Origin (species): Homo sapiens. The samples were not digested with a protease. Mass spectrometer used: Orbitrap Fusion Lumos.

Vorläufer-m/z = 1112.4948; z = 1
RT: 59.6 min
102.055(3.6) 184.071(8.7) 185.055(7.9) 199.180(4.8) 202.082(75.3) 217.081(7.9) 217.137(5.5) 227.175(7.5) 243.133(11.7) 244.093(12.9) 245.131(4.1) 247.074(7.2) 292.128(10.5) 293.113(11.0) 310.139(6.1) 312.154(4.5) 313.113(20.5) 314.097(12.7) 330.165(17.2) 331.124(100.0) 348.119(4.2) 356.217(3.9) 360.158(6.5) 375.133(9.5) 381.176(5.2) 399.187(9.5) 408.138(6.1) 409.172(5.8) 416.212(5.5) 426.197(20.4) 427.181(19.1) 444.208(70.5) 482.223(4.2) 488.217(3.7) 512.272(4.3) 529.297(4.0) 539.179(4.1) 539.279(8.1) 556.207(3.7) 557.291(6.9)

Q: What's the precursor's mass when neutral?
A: Take the m/z, subtract 1.00728, multiply what remains by 1, and you get 1111.488 Da.

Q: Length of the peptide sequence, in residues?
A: Peptide length = 9 residues.

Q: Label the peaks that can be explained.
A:
102.055  immonium E
199.180  LI-CO internal
202.082  b2
217.081  SE internal
217.137  IM-CO internal
227.175  LI internal
243.133  EL internal
244.093  DQ internal
245.131  IM internal
247.074  MD internal
292.128  y2-H2O
310.139  y2
312.154  SEL-H2O internal
330.165  SEL internal
331.124  b3
356.217  ELI internal
360.158  IMD internal
375.133  MDQ internal
416.212  a4
426.197  b4-H2O
427.181  b4-NH3
444.208  b4
488.217  IMDQ internal
529.297  a5
539.179  y4-NH3
539.279  b5-H2O
556.207  y4
557.291  b5

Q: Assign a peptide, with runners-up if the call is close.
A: NSELIMDQY
Conf.: secure, 99%

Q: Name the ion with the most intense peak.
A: The peak at m/z 331.124 is b3: the first 3 residues (NSE), charge 1+.

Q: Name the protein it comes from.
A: A-kinase anchor protein 11 (AKAP11, Q9UKA4), residues 1359 to 1367.

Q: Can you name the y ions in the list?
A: y2 and y4.